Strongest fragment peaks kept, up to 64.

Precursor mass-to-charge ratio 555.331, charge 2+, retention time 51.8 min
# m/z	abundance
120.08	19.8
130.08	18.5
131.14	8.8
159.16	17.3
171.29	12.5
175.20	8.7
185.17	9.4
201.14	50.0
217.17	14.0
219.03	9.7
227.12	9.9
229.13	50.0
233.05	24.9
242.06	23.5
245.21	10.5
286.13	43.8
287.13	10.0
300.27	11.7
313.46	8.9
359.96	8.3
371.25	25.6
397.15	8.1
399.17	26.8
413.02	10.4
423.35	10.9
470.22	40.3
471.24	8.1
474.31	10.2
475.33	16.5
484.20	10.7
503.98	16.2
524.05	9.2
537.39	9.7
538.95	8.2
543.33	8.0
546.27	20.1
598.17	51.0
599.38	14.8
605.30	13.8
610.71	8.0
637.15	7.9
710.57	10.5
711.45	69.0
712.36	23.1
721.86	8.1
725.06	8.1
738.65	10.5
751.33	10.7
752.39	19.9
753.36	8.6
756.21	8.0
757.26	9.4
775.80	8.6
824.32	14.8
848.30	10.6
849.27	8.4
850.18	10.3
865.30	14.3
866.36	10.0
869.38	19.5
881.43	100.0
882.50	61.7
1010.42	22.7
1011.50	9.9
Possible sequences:
1) VEGLLQALTR(+10.01) [very high, 99%]
PTMs: a heavy SILAC label on R10; Chemical formula: C42[13C]6H86N10[15N]4O15; Monoisotopic mass: 1108.6480 Da; Intensity explained: 53%; Cleavages seen: 6 of 9; Taxon: Sus scrofa; Measured neutral mass: 1108.647 Da; Stretches of unproven order: G3-L4, A7-T9
Assignments:
y(1) 185.17
a(2) 201.14
b(2) 229.13
y(2) or b(3) 286.13
a(4) 371.25
b(4) or y(3) 399.17
y(4) 470.22
y(4) iso1 471.24
p-18^2 546.27
y(5) 598.17
y(6) 711.45
y(6) iso1 712.36
b(8) or y(7) 824.32
y(8) 881.43
y(8) iso1 882.50
y(9) 1010.42
y(9) iso1 1011.50

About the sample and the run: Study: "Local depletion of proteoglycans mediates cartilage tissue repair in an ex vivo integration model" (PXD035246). Biological source: Sus scrofa domesticus. Explants homogenized in Tris with inhibitors, reduced with DTT, alkylated with iodoacetamide, GuHCl resuspension, trypsin digestion, C18 SPE; nanoLC on 50 cm EASY-Spray C18, 60 min gradient, Orbitrap Fusion Lumos DDA with CID ion-trap MS2. Conditions of this sample: material: articular cartilage explant; medium: SILAC DMEM with 10% dialyzed FBS, heavy arginine and lysine. Protease used: trypsin. The fragmentation method was HCD, and the measurements were made on Orbitrap Fusion Lumos. MS2 resolution: low (0.5 m/z tolerance).